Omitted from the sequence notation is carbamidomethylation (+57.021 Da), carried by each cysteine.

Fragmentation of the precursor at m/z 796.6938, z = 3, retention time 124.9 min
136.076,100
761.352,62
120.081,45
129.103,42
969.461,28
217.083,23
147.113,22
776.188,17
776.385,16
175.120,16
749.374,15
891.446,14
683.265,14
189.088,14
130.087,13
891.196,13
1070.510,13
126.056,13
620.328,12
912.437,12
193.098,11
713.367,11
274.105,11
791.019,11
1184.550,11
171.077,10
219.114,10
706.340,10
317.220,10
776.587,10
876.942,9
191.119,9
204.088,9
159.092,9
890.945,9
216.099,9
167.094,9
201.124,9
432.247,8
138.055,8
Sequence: QDNDNIGVEGYNTGYETSNGIK
Confidence in the match: 0.60
Other possibilities: n/a
Precursor neutral mass: 2387.060 Da
Fragment annotation:
y1-H2O 129.103
y1-NH3 130.087
immonium Y 136.076
y1 147.113
a2 216.099
y3 317.220
b6-NH3 683.265
p-NH3^3 791.019

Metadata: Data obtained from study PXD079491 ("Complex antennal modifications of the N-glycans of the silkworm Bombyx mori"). Material from Bombyx mori was analysed. Recorded for this sample: extract: HILIC glycopeptide enrichment, trypsin in-solution digest. Enzyme: trypsin. Run on Q Exactive HF, fragmented with HCD.